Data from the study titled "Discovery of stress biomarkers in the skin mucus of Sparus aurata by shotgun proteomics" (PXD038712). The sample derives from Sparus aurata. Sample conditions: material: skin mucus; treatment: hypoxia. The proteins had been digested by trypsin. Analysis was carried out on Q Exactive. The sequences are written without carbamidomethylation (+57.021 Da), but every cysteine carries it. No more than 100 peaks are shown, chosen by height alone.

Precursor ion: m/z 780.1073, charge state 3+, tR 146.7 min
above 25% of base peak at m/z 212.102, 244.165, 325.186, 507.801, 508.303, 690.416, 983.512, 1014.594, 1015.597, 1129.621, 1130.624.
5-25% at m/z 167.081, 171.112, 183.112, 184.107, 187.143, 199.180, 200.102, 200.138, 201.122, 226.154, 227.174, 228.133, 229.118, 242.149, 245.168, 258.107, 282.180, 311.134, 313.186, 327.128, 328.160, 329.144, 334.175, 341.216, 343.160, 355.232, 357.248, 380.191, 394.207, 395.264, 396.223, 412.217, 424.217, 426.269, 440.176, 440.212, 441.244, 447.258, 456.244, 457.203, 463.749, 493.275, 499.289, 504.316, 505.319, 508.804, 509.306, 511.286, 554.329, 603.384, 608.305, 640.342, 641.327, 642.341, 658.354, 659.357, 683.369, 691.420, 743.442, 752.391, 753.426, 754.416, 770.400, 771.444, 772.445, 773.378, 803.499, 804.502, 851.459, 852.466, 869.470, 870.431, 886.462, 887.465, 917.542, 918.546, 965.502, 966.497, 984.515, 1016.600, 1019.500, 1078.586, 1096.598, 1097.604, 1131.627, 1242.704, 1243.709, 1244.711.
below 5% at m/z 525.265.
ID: LLQAQESVGGILDPNLSVFLPK
Conf.: near certain
Modified residues: none; Molecular formula: C107H176N26O32; Monoisotopic mass: 2337.2944 Da; Intensity explained: 86%; Cleavages seen: 18 of 21; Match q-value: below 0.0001; Species: Sparus aurata; Residues whose order the peaks leave open: P21-K22
Fragment ions: {"244.165": "y2 +PK", "357.248": "y3 +L", "504.316": "y4 +F", "603.384": "y5 +V", "690.416": "y6 +S", "803.499": "y7 +L", "917.542": "y8 +N", "1014.594": "y9 +P", "507.801": "y9^2", "1129.621": "y10 +D", "1242.704": "y11 +L", "227.174": "b2 +LL", "355.232": "b3 +Q", "426.269": "b4 +A", "554.329": "b5 +Q", "683.369": "b6 +E", "770.400": "b7 +S", "869.470": "b8 +V", "983.512": "b10 +GG", "1096.598": "b11 +I", "226.154": "y2-18", "499.289": "y9-17^2", "752.391": "b7-18", "851.459": "b8-18", "965.502": "b10-18", "1078.586": "b11-18", "199.180": "a2", "171.112": "internal GI", "183.112": "internal LS-18", "184.107": "internal PN-28", "200.102": "internal QA", "200.138": "internal NL-28", "201.122": "internal LS", "212.102": "internal PN", "228.133": "internal NL", "229.118": "internal LD", "242.149": "internal LQ", "258.107": "internal QE", "311.134": "internal AQE-18", "313.186": "internal LQA", "325.186": "internal PNL", "327.128": "internal DPN", "328.160": "internal QAQ", "329.144": "internal AQE", "334.175": "internal SVF", "341.216": "internal GGIL", "412.217": "internal PNLS", "440.212": "internal LDPN", "441.244": "internal LQAQ", "447.258": "internal LSVF", "457.203": "internal QAQE", "511.286": "internal PNLSV", "658.354": "internal PNLSVF", "245.168": "y2 iso1", "505.319": "y4 iso1", "508.303": "y9^2 iso1", "508.804": "y9^2 iso2", "509.306": "y9^2 iso3", "659.357": "internal PNLSVF iso1", "691.420": "y6 iso1", "804.502": "y7 iso1", "852.466": "b8-18 iso1", "918.546": "y8 iso1", "966.497": "b10-18 iso1", "984.515": "b10 iso1", "1015.597": "y9 iso1", "1016.600": "y9 iso2", "1097.604": "b11 iso1", "1130.624": "y10 iso1", "1131.627": "y10 iso2", "1243.709": "y11 iso1", "1244.711": "y11 iso2"}